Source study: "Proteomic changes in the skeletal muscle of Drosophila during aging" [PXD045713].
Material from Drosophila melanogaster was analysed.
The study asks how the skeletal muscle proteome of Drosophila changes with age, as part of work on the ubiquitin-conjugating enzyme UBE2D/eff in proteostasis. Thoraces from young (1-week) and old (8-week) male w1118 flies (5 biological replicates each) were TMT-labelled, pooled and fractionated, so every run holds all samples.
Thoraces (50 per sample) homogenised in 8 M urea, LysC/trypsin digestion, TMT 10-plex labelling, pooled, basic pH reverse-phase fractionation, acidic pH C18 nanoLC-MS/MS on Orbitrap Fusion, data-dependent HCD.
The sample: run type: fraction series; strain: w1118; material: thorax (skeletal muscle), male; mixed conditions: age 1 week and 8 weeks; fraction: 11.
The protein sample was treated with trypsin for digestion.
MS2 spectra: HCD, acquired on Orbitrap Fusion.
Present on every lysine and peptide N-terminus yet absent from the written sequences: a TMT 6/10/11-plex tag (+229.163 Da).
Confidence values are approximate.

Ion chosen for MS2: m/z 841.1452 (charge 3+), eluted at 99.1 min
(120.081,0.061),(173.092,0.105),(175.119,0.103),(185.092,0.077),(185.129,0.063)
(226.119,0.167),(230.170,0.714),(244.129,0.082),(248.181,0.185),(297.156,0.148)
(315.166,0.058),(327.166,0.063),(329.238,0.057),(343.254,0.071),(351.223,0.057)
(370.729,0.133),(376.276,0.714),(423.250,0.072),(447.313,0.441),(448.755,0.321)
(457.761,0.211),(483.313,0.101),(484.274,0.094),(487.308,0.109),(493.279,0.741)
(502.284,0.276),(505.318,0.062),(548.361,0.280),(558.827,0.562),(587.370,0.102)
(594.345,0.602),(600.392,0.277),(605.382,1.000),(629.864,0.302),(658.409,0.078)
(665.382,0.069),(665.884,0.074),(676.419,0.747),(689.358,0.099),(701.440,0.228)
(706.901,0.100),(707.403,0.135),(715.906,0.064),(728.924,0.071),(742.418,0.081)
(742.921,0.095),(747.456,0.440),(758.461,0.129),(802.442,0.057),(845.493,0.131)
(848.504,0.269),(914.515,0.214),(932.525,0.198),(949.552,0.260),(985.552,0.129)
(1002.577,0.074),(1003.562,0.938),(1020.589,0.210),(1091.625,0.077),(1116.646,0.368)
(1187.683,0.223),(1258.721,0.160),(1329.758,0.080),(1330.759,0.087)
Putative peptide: LGSITGSSAIAAATAATTAAGTAK (confidence 99%)
Modified residues: only the fixed ones
Calculated mass: 2520.4165 Da
Explained intensity: 66%
Bonds covered: 22 of 23
Taxon: Drosophila melanogaster
Ions assigned:
ion	m/z
internal AT	173.092
internal AI	185.129
internal AAT-H2O	226.119
whole tag	230.170
internal AAT	244.129
internal AAAT	315.166
b1	343.254
y1	376.276
y2	447.313
b3	487.308
y9-NH3 2+	502.284
y3	548.361
y4-H2O	587.370
b4	600.392
y4	605.382
y5-H2O	658.409
y5	676.419
b5	701.440
y6	747.456
b6	758.461
b7	845.493
y7	848.504
b8-H2O	914.515
b8	932.525
y8	949.552
b9-H2O	985.552
y9-H2O	1002.577
b9	1003.562
y9	1020.589
y10	1091.625
b10	1116.646
b11	1187.683
b12	1258.721
b13	1329.758
b13 13C	1330.759